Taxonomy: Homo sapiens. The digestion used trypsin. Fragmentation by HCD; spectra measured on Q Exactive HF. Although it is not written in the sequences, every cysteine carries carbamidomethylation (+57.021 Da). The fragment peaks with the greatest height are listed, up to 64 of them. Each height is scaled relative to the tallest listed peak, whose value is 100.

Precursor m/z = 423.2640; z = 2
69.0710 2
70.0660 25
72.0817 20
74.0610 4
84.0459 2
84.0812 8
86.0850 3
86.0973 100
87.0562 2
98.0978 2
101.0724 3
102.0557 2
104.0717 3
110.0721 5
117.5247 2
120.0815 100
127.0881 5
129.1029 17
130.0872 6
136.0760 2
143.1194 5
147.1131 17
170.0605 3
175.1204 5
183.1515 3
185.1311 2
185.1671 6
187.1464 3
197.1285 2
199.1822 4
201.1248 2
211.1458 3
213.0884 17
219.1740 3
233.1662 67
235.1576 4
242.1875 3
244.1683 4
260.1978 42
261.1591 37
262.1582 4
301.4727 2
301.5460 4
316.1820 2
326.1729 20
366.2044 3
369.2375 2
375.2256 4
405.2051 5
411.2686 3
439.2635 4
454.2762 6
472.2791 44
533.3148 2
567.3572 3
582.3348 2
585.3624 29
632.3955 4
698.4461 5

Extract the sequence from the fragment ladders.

The precursor ion at m/z 423.2640 carries charge 2+, so its neutral mass is 844.513 Da.

Series: y; read from: C-terminus; start: water plus a proton (19.018):
y1 147.1131: +128.0953 = K
y2 260.1978: +113.0847 = L/I
y3 375.2256: +115.0278 = D
y4 472.2791: +97.0535 = P
y5 585.3624: +113.0833 = L/I
y6 698.4461: +113.0837 = L/I
Delta mass, final y ion to intact peptide (MH+): 147.07 = F

The sequence assigned to this spectrum is FLIPDIK, and its computed mass is 844.506 Da. The mass differences alone cannot distinguish L from I.

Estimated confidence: near certain, 99%
Peak identities:
immonium P: 70.0660
immonium K-NH3: 84.0812
immonium L/I: 86.0973
immonium F: 120.0815
y1-H2O: 129.1029
y1-NH3: 130.0872
y1: 147.1131
internal IP-CO: 183.1515
internal IP: 211.1458
internal PD: 213.0884
a2: 233.1662
y2-H2O: 242.1875
y2: 260.1978
b2: 261.1591
internal IPD: 326.1729
y3: 375.2256
y4: 472.2791
y5-H2O: 567.3572
y5: 585.3624
y6: 698.4461